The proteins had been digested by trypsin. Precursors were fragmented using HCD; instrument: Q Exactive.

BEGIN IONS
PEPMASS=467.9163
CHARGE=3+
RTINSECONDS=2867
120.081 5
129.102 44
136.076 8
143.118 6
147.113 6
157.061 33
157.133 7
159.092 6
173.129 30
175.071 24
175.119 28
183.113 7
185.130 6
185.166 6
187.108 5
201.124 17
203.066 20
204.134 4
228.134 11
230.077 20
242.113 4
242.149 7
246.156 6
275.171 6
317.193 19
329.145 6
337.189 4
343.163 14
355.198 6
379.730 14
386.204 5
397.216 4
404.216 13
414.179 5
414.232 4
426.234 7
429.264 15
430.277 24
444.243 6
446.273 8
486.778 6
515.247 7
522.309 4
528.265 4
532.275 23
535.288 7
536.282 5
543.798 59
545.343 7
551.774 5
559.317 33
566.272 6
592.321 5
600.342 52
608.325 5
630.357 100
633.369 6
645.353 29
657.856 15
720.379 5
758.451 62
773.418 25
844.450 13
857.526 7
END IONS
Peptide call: SDLNDVKAELAAR (99%)
Mass error: +0.8 ppm | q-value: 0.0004 | Residues the ladder does not order: none
Annotation:
y1 175.119
y2 246.156
y3 317.193
y4 430.277
y5 559.317
y6 630.357
y7 758.451
y7²⁺ 379.730
y8 857.526
y8²⁺ 429.264
y9²⁺ 486.778
y10²⁺ 543.798
y11²⁺ 600.342
y12²⁺ 657.856
b2 203.066
y10-NH3²⁺ 535.288
a2 175.071
int. LA-CO 157.133
int. LA 185.130
int. LN 228.134
int. ND 230.077
int. NDV 329.145
int. DLN 343.163
int. DVKA 414.232